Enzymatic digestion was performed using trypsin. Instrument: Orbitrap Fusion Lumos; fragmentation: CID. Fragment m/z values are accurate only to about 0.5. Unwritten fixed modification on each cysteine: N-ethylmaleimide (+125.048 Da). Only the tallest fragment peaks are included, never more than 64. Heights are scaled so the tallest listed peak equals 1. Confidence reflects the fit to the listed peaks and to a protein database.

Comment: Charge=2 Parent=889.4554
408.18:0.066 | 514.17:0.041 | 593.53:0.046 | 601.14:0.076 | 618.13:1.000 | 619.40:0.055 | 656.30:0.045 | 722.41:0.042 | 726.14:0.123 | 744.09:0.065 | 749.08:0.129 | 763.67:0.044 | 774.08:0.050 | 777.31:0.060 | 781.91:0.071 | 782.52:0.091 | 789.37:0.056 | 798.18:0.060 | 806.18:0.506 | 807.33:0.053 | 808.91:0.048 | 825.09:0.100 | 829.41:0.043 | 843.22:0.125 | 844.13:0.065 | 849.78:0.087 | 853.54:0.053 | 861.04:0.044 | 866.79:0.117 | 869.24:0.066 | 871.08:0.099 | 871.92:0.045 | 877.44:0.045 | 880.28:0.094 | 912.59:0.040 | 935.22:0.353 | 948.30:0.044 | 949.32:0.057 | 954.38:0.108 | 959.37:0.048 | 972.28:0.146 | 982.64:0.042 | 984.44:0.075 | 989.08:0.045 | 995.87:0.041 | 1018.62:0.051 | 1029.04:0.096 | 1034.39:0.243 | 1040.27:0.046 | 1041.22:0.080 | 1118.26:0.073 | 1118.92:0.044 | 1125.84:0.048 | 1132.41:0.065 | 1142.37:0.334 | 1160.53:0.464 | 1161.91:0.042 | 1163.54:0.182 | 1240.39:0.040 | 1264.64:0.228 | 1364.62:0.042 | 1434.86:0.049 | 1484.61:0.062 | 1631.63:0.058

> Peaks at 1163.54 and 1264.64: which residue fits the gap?
The two peaks differ by 101.10; this matches threonine (T), residue mass 101.05.

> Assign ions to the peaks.
408.18 y3 +NFK, 618.13 y5 +PL, 749.08 y6 +M, 806.18 y7 +G, 935.22 y8 +E, 1034.39 y9 +V, 1163.54 y10 +E, 1264.64 y11 +T, 782.52 y14²⁺ +EGL, 514.17 b5, 744.09 b7 +TE, 843.22 b8 +V, 972.28 b9 +E, 1029.04 b10 +G, 1160.53 b11 +M, 1484.61 b14 +PLN, 1631.63 b15 +F, 601.14 y5-NH3, 726.14 b7-H2O, 825.09 b8-H2O, 954.38 b9-H2O, 1142.37 b11-H2O, 1132.41 a11, 880.28 precursor-H2O²⁺, 807.33 y7 13C, 844.13 b8 13C

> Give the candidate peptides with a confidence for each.
LTEGLTEVEGMPLNFK (firm, 99%)